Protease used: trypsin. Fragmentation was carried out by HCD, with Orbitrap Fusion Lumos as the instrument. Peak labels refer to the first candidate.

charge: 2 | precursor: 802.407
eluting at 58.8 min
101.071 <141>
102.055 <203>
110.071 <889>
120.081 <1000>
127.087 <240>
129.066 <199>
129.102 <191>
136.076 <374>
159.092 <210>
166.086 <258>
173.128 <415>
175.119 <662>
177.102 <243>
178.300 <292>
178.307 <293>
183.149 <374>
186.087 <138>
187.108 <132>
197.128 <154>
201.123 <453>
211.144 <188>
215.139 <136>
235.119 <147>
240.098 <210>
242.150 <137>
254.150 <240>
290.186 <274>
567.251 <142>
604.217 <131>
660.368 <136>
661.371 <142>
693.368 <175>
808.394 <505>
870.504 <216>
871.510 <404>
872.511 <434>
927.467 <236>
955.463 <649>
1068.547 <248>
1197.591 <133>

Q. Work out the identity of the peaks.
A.
| m/z | ion |
|---|---|
| 166.086 | y1 +F |
| 242.150 | b2 +LQ |
| 693.368 | b7 |
| 808.394 | b8 +D |
| 955.463 | b9 +F |
| 1068.547 | b10 +I |
| 1197.591 | b11 +E |
| 927.467 | a9 |
| 101.071 | Q immonium |
| 102.055 | E immonium |
| 110.071 | H immonium |
| 120.081 | F immonium |

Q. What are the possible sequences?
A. LQGTHGVDFIEQLF (firm, 99%)